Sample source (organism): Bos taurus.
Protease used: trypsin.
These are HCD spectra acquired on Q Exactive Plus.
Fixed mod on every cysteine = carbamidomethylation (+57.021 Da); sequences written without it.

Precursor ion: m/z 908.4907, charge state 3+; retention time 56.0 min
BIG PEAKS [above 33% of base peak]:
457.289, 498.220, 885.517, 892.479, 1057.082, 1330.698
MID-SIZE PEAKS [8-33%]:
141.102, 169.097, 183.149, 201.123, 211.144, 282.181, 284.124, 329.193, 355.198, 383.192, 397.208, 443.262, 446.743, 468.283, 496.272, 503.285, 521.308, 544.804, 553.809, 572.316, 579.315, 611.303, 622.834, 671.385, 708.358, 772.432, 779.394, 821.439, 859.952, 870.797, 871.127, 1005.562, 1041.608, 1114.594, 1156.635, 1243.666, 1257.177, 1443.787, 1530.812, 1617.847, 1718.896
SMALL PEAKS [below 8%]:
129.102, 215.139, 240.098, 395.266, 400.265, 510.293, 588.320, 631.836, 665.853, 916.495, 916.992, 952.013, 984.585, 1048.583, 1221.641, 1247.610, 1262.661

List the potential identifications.
IPADVDPLAITSSLSSDGVLTVN[Deamidated]GPRK (prob. 90%); PIADVDPLAITSSLSSDGVLTVN[Deamidated]GPRK (prob. 5%)
The peaks leave doubt about the order of one residue pair.

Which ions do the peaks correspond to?
- y3, 400.265
- y4, 457.289
- y5, 572.316
- y6, 671.385
- y7, 772.432
- y8, 885.517
- y8^2+, 443.262
- y9, 984.585
- y10, 1041.608
- y10^2+, 521.308
- y11, 1156.635
- y12, 1243.666
- y13, 1330.698
- y13^2+, 665.853
- y14, 1443.787
- y15, 1530.812
- y16, 1617.847
- y17, 1718.896
- y17^2+, 859.952
- y18^2+, 916.495
- y19^2+, 952.013
- y21^2+, 1057.082
- y22^2+, 1114.594
- y24^2+, 1221.641
- y26^3+, 870.797
- b2, 211.144
- b3, 282.181
- b4, 397.208
- b6, 611.303
- b7, 708.358
- b8, 821.439
- b9, 892.479
- b10, 1005.562
- y1-H2O, 129.102
- b13-H2O, 1262.661
- a2, 183.149
- int(PA-CO), 141.102
- int(PA), 169.097
- int(SL), 201.123
- int(IT), 215.139
- int(PAD), 284.124
- int(PADV), 383.192
- int(PLAI), 395.266
- int(PADVD), 498.220
- y26^3+ isotope, 871.127
- y18^2+ isotope, 916.992